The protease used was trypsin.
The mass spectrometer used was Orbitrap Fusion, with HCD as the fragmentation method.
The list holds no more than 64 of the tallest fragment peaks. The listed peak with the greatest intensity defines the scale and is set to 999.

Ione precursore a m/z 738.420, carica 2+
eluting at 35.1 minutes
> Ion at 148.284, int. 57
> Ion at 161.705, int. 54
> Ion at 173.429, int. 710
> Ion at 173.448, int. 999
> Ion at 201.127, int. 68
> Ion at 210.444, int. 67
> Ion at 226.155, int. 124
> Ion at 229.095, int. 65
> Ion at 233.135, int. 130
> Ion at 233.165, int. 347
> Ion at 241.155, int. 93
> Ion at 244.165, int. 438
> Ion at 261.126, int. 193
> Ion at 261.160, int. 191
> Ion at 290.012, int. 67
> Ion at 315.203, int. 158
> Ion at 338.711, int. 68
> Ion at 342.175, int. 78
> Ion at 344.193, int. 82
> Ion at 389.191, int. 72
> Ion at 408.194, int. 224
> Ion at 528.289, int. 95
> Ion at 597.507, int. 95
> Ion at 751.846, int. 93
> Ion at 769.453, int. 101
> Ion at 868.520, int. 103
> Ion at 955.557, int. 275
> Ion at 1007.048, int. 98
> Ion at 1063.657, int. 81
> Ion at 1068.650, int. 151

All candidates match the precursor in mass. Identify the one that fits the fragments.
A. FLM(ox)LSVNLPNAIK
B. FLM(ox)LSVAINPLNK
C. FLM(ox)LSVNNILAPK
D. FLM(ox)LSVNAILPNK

C, which is FLM(ox)LSVNNILAPK.

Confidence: confident, 99%
Marked peaks:
| m/z | ion |
|---|---|
| 226.155 | y2-H2O |
| 233.165 | a2 |
| 244.165 | y2 |
| 261.160 | b2 |
| 315.203 | y3 |
| 342.175 | NNI internal |
| 408.194 | b3 |
| 769.453 | y7 |
| 868.520 | y8 |
| 955.557 | y9 |
| 1068.650 | y10 |